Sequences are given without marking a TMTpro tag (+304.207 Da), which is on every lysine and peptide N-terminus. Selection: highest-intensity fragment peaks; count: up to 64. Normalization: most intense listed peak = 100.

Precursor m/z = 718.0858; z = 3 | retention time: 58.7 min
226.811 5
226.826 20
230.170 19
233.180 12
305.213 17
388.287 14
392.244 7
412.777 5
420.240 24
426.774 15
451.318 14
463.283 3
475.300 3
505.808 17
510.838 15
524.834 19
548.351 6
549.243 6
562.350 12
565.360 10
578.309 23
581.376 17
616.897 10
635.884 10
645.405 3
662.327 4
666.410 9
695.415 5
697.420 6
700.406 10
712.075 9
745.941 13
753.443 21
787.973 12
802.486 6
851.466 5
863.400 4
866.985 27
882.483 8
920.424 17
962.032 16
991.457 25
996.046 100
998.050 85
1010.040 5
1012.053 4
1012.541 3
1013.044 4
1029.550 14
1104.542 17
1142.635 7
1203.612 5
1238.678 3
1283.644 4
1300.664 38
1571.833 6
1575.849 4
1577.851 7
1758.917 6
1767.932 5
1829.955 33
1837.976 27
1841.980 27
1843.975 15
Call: SADKIFESTNK
ID confidence: almost certain, 99%
Alternatives: none found
PTMs: only the fixed ones
Error: -0.1 ppm
Bonds covered: 10 of 10
Source protein: 2-oxoadipate dioxygenase/decarboxylase (Bd2420, Q6MKH3)
Species: Bdellovibrio bacteriovorus
Precursor neutral mass: 2151.236 Da
Residues the ladder does not order: none
Interpreted peaks: 305.213: whole tag, 392.244: b1, 451.318: y1, 463.283: b2, 505.808: b4(2+), 562.350: b5(2+), 565.360: y2, 578.309: b3, 635.884: b6(2+), 666.410: y3, 700.406: b7(2+), 712.075: p-H2O(3+), 753.443: y4, 787.973: y8(2+), 851.466: b10(2+), 882.483: y5, 1029.550: y6, 1142.635: y7
Likely co-fragmented peptide: DKPVLAGNSIMQDR/3 at m/z 718.07, with 549.243: y4, 662.327: y5, 863.400: y7, 920.424: y8, 991.457: y9, 1104.542: y10, 1203.612: y11, 1300.664: y12

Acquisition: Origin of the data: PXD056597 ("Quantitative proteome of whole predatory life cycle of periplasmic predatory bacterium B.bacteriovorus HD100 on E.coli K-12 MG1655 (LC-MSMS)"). The biological material was derived from Bdellovibrio bacteriovorus HD100. Recorded for this sample: strain: HD100 and K-12 MG1655; material: cell pellet; genotype: wild type; medium: Ca/HEPES buffer. Peptides were produced with trypsin as the protease. Which instrument? Orbitrap Fusion Lumos.